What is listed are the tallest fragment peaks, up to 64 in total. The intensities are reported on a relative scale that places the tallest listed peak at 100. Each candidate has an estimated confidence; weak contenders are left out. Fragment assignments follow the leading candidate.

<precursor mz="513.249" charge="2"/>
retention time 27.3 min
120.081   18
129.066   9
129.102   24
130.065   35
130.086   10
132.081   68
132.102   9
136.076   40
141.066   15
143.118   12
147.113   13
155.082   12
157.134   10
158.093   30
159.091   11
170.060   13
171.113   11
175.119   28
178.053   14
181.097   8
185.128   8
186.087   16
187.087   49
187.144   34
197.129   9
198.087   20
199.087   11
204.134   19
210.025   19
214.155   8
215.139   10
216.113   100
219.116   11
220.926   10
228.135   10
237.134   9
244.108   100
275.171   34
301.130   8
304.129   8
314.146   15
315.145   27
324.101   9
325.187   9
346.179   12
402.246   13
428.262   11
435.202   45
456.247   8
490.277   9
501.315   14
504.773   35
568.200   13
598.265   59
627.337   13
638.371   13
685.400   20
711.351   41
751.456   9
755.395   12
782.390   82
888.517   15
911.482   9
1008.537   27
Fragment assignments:
m/z 147.113: y1
m/z 204.134: y2
m/z 275.171: y3
m/z 435.202: y4
m/z 598.265: y5
m/z 711.351: y6
m/z 782.390: y7
m/z 244.108: b2
m/z 315.145: b3
m/z 129.102: y1-H2O
m/z 130.086: y1-NH3
m/z 216.113: a2
m/z 129.066: internal AG
m/z 157.134: internal AL-CO
m/z 185.128: internal AL
m/z 324.101: internal YC(cam)
m/z 136.076: imm Y
m/z 159.091: imm W
Candidates:
1. GWALYC(cam)AGK (almost certain)
PTMs: carbamidomethylation on C6 | Calculated mass: 1024.4800 Da | Protein match: Sepiapterin reductase (SPR, P35270) | Organism: Homo sapiens | Observed mass: 1024.483 Da

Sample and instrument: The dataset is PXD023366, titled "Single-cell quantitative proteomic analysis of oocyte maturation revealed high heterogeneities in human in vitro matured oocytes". The sample originates from Homo sapiens. Experimental condition: material: oocyte (single cell); time: metaphase II; treatment: in vitro maturation. Protease for the digest: trypsin. Spectra were recorded on Q Exactive HF using HCD fragmentation.